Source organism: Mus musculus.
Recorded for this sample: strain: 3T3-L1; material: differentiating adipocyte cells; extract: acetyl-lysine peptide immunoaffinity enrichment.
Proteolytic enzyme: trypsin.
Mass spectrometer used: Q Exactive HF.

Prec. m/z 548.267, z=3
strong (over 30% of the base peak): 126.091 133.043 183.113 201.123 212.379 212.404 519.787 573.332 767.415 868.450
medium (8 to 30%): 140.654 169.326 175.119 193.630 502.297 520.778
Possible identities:
#1 EVC[+57.0215]SEK[+42.0106]TGHAEVVR [good]
Mods: carbamidomethylation on C3 and acetylation on K6; Matched intensity: 57%; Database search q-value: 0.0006; Precursor neutral mass: 1641.779 Da; Residues the ladder does not order: E1-E5, G8-H9, E11-V13
Fragment ions: Imm-K(ac)-NH3 126.091, Imm-C(cam) 133.043, y1 175.119, a2 201.123, y4 502.297, y9^2 519.787, y5 573.332, y7 767.415, y8 868.450